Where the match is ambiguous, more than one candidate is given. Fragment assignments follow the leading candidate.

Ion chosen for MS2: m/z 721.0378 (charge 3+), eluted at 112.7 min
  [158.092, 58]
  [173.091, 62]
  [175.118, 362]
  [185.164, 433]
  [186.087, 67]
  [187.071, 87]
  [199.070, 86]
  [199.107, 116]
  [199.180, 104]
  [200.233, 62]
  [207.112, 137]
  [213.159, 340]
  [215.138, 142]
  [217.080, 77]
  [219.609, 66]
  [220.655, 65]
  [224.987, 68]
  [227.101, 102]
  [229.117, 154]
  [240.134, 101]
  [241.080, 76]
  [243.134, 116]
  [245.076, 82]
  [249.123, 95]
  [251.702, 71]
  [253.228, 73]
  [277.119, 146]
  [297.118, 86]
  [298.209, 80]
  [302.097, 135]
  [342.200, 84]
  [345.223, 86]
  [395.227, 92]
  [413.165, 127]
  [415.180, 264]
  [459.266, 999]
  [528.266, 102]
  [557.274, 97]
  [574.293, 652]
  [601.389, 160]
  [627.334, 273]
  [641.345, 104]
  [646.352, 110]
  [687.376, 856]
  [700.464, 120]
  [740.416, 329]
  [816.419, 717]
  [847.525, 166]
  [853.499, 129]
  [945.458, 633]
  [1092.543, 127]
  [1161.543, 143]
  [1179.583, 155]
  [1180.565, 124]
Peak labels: y1 +R 175.118 | y3 +GL 345.223 | y4 +N 459.266 | y5 +D 574.293 | y6 +L 687.376 | y7 +E 816.419 | y8 +E 945.458 | b2 +VL 213.159 | b6 627.334 | b7 +L 740.416 | b8 +I 853.499 | y1-NH3 158.092 | y10-H2O 1161.543 | a2 185.164 | EG internal 187.071 | ES-H2O internal 199.070 | IE-CO internal 215.138 | ES internal 217.080 | LD internal 229.117 | IE internal 243.134 | DE internal 245.076 | FE-CO internal 249.123 | FE internal 277.119 | DEG internal 302.097 | LLD internal 342.200 | LDEG internal 415.180
Sequences that fit:
1. VLLDEGLIESFEELDNGLR	confident
Modifications: none | Elemental formula: C95H153N23O34 | Precursor error: -1.6 ppm | Bond coverage: 11 of 18 | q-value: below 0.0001 | From protein: Ribosomal protein S8 (rps8, G9FI74) | Position in protein: 38-56

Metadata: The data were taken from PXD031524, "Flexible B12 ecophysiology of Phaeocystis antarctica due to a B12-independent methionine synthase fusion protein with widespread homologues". The sample derives from Phaeocystis antarctica. Digest: trypsin. These spectra were measured on Q Exactive.